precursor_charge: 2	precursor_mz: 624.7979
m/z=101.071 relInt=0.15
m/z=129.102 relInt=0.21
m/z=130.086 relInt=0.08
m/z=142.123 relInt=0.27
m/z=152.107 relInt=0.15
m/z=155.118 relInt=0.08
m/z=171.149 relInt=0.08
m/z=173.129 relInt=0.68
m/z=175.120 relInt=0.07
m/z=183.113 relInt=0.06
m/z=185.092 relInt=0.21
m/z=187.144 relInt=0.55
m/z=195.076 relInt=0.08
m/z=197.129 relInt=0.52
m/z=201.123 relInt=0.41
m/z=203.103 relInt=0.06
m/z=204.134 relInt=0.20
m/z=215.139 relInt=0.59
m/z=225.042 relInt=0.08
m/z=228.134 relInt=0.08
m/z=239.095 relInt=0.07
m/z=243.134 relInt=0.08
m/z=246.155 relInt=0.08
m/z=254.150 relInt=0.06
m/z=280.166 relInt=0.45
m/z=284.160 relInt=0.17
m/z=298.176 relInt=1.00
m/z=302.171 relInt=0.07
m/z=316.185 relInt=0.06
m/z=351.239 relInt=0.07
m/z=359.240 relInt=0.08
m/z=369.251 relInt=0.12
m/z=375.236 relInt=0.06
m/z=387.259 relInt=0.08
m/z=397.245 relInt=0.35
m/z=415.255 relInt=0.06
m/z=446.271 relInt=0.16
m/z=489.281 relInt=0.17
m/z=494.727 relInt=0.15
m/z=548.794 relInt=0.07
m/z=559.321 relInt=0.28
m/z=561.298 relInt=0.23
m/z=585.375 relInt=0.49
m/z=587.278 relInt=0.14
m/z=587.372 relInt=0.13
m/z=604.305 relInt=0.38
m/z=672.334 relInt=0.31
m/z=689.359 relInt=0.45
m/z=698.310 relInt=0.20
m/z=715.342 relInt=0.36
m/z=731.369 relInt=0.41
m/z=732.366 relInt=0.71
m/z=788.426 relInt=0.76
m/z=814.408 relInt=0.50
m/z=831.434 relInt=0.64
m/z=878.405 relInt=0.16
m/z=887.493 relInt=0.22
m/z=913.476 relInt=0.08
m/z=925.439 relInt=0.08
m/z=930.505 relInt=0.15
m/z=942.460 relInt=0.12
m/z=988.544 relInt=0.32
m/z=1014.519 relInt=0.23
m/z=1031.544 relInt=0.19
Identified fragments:
101.071  immonium Q
175.120  y1
215.139  a2
243.134  b2
246.155  y2
280.166  y5++
359.240  y3
494.727  y9-H2O++
559.321  y5
731.369  y7
814.408  y8-CH4SO
878.405  y8
942.460  y9-CH4SO
Peptide matches: {"LEQM(+15.99)GDAELAR": "90%"}
Modified residues: oxidation on M4
Chemical formula: C50H85N15O20S
Precursor mass error: -0.3 ppm
Bonds covered: 7 of 10
Peptide ends: one end was not made by the enzyme
Order not fixed by the main ion series: L1-E2, G5-D6, A7-E8

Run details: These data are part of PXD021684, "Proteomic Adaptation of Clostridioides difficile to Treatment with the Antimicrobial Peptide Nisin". Taxon: Clostridioides difficile 630. The sample: strain: 630Δerm; genotype: wild type; material: cells; medium: brain heart infusion; treatment: none (control, before nisin); time: 0 min; extract: membrane fraction; method: Q Exactive, top10 DDA. Peptides were generated by digestion with trypsin. Fragmentation was carried out by HCD.